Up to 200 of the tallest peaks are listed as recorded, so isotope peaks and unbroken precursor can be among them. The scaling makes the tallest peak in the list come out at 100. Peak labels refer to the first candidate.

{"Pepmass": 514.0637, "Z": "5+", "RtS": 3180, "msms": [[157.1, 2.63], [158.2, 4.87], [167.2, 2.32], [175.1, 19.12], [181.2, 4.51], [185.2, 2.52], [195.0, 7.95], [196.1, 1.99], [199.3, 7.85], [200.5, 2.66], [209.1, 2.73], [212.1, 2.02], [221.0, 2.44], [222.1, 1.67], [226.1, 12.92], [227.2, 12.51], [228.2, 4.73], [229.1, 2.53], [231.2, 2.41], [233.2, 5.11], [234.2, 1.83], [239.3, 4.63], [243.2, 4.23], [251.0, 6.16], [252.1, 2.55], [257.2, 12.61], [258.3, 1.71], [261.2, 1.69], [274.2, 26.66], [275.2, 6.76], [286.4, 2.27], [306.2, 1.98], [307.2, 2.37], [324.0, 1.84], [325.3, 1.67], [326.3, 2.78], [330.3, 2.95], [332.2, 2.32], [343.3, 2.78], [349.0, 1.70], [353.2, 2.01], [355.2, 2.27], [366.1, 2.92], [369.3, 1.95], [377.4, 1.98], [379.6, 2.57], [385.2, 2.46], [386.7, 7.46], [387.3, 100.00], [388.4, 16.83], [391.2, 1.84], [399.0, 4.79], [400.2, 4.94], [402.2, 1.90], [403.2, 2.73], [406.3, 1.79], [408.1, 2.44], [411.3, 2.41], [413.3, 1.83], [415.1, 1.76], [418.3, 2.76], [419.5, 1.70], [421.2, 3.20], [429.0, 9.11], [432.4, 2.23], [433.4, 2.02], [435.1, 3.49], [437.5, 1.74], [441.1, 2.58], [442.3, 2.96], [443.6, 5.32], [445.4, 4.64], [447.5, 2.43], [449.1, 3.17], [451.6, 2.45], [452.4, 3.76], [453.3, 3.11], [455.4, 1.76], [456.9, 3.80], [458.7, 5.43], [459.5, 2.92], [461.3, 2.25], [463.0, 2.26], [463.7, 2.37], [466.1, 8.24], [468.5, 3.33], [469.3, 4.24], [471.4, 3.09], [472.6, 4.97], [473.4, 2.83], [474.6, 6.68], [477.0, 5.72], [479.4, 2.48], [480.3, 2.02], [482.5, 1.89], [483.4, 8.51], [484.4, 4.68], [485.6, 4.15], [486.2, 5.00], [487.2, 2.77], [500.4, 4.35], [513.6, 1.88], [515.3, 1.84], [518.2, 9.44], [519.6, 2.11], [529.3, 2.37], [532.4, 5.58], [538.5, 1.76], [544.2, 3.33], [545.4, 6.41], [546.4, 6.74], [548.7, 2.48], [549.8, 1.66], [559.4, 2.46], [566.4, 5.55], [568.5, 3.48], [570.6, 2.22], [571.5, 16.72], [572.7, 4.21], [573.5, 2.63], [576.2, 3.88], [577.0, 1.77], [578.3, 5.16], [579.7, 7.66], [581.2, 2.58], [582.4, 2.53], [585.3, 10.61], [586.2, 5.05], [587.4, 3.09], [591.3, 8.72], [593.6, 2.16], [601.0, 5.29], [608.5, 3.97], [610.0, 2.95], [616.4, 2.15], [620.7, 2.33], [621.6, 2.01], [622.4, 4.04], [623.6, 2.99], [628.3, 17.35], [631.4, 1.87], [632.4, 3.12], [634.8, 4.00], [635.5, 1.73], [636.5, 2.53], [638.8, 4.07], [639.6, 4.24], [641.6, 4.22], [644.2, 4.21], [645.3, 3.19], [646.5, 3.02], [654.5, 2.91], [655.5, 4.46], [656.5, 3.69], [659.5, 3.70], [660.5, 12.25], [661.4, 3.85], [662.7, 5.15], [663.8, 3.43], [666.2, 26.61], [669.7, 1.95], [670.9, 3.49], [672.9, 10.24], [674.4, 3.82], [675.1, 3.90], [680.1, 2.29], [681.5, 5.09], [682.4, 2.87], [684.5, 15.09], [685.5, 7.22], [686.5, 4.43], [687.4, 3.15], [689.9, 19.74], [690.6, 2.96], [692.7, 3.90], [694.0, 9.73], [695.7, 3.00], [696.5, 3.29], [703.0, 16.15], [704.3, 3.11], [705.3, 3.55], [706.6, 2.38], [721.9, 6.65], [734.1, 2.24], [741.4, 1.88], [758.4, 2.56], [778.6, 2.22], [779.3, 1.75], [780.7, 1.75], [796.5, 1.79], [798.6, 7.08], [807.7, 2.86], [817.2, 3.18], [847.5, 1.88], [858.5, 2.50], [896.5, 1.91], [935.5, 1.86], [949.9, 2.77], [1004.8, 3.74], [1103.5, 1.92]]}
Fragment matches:
| m/z | ion |
|---|---|
| 175.1 | y1 +R |
| 274.2 | y2 +V |
| 387.3 | y3 +I |
| 500.4 | y4 +L |
| 571.5 | y5 +A |
| 243.2 | b2 +KN |
| 694.0 | b11^2 |
| 585.3 | b14^3 +YGF |
| 628.3 | b15^3 +Q |
| 666.2 | b16^3 +N |
| 689.9 | b17^3 +A |
| 257.2 | y2-NH3 |
| 483.4 | y4-NH3 |
| 226.1 | b2-NH3 |
| 388.4 | y3+i |
| 572.7 | y5+i |
Sequence: KNC(+71.04)ELFEKHGEYGFQNALIVR (70%); or something else (30%)

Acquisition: Species sampled: Ovis aries. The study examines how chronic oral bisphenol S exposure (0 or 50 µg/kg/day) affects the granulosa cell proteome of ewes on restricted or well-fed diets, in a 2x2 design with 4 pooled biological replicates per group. The sample: strain: Ile-de-France; material: granulosa cells from preovulatory follicles; fraction: gel band 2. The protease here was trypsin. For these measurements the instrument was LTQ Orbitrap Velos. Fragment masses are of low resolution, good to about 0.5 m/z.